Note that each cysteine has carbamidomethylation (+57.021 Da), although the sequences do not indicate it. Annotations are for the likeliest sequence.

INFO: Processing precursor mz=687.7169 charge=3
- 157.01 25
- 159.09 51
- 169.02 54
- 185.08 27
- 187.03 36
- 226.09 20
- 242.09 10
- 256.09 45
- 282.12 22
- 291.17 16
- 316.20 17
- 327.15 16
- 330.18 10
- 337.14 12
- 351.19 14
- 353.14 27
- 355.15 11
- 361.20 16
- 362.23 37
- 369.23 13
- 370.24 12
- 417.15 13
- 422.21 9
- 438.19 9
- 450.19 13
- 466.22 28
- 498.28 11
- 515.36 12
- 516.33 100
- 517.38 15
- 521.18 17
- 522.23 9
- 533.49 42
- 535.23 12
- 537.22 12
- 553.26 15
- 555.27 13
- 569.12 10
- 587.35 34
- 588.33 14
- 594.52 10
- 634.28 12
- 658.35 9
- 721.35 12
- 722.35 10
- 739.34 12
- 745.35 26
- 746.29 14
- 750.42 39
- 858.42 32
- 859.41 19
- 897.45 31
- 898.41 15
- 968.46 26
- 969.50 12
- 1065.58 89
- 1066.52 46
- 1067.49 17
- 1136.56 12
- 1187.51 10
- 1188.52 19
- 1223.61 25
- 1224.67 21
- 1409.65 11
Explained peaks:
291.17  y2 +K[Label:13C(6)15N(2)]K[Label:13C(6)15N(2)]
516.33  y4 +PQ
587.35  y5 +A
750.42  y6 +Y
897.45  y7 +F
968.46  y8 +A
1065.58  y9 +P
533.49  y9(2+)
1136.56  y10 +A
569.12  y10(2+)
1223.61  y11 +S
1409.65  y13 +SV
185.08  b2 +PS
282.12  b3 +P
353.14  b4 +A
466.22  b5 +I
553.26  b6 +S
739.34  b8 +VS
498.28  y4-18
535.23  b6-18
634.28  b7-18
721.35  b8-18
157.01  a2
438.19  a5
517.38  y4+i
588.33  y5+i
898.41  y7+i
969.50  y8+i
1066.52  y9+i
1224.67  y11+i
Best candidate: PSPAISVSVSAPAFYAPQK[Label:13C(6)15N(2)]K[Label:13C(6)15N(2)] (high)
Chemical formula: C83[13C]12H149N19[15N]4O27; Backbone bonds with an ion: 16 of 19; From protein: Zyxin (ZYX, Q15942); Measured neutral mass: 2060.129 Da

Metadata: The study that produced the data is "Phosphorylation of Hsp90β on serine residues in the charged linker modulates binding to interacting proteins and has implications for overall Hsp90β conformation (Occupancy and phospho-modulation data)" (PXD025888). The sample originates from Homo sapiens. Instrument | Orbitrap Fusion. Fragments were measured at unit resolution, so match them within 0.5 m/z.